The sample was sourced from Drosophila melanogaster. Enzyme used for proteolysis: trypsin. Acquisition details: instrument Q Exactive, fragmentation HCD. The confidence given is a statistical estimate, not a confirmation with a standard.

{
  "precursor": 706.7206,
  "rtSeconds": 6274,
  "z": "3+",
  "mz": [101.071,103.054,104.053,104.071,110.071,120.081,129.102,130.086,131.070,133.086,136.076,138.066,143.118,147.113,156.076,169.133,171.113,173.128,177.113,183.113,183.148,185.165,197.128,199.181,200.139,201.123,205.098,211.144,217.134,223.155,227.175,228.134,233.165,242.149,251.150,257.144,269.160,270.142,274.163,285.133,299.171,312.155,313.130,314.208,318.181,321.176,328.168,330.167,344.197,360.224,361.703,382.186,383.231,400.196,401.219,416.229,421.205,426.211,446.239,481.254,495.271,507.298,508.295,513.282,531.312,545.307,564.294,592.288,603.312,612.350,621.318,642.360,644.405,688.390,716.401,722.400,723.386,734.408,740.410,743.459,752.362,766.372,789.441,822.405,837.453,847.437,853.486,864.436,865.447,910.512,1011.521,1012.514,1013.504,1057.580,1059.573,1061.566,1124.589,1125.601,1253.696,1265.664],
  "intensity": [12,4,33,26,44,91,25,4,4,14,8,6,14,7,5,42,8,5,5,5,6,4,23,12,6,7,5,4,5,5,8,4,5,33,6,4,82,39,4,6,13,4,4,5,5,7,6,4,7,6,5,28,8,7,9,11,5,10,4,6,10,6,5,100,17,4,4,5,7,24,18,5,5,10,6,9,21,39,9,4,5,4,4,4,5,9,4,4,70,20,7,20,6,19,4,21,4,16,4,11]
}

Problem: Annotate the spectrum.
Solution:
- y2, 269.16
- y3, 416.23
- y4, 513.28
- y4^2, 257.14
- y5, 612.35
- y6, 740.41
- y7, 853.49
- y8, 910.51
- y9, 1057.58
- y11, 1253.70
- b3, 421.21
- b5, 621.32
- b6, 734.41
- b7, 865.45
- b9, 1061.57
- b11, 1265.66
- y2-H2O, 251.15
- y4-H2O, 495.27
- y6-NH3, 723.39
- b5-H2O, 603.31
- b6-H2O, 716.40
- b7-H2O, 847.44
- a7, 837.45
- precursor^2, 1059.57
- GI-CO internal, 143.12
- PV-CO internal, 169.13
- GI internal, 171.11
- TV-CO internal, 173.13
- TV-H2O internal, 183.11
- PV internal, 197.13
- QV-CO internal, 200.14
- TV internal, 201.12
- FG internal, 205.10
- QV internal, 228.13
- IQ internal, 242.15
- FH internal, 285.13
- GIQ internal, 299.17
- ETV-H2O internal, 312.16
- TVI internal, 314.21
- FGI internal, 318.18
- MPV internal, 328.17
- ETV internal, 330.17
- VIM internal, 344.20
- PFH internal, 382.19
- PVFG internal, 401.22
- FGIQ internal, 446.24
- VPFH internal, 481.25
- PVFGIQ internal, 642.36
- immonium Q, 101.07
- immonium M, 104.05
- immonium H, 110.07
- immonium F, 120.08
- immonium Y, 136.08

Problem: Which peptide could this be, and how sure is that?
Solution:
  KYETVIMPVFGIQVPFHI: very strong

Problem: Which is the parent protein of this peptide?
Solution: FACT complex subunit spt16 (dre4, Q8IRG6), residues 540 to 557.

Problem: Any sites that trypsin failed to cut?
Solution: The missed-cleavage count is 1, with no cut after K1.